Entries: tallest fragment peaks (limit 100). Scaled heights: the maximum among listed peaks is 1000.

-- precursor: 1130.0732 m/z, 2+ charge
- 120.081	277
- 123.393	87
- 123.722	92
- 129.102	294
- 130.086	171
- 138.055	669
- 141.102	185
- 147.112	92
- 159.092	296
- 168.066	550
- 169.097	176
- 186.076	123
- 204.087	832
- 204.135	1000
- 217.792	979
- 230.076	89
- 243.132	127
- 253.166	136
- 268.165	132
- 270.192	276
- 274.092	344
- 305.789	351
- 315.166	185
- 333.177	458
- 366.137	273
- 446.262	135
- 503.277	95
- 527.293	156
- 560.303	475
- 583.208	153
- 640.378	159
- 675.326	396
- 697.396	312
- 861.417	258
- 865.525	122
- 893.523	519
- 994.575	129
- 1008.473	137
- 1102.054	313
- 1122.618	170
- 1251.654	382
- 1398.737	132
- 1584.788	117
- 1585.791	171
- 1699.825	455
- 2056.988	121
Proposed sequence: LREQLGPVTQEFWDNLE[Carbamidomethyl]K
Conf.: 0.75
Alternative assignments: nothing close
Interpreted peaks: 893.523 -> b8, 560.303 -> y4, 333.177 -> y2, 1699.825 -> b14, 675.326 -> y5, 1251.654 -> b11, 697.396 -> b6, 159.092 -> Imm-W, 129.102 -> y1-H2O, 120.081 -> Imm-F, 270.192 -> b2, 861.417 -> y6, 315.166 -> y2-H2O, 130.086 -> y1-NH3, 1585.791 -> b13 isotope, 1122.618 -> b10, 640.378 -> b5, 527.293 -> b4, 1008.473 -> y7, 253.166 -> b2-NH3, 446.262 -> y3, 268.165 -> LGP internal, 1398.737 -> b12, 994.575 -> b9, 865.525 -> a8, 1584.788 -> b13, 147.112 -> y1, 230.076 -> DN internal

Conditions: The sample material stems from Homo sapiens. Sample conditions: material: HDL from plasma; clinical group: hemodialysis, non-diabetic. The digest was prepared with trypsin. What were the spectra measured on? Q Exactive.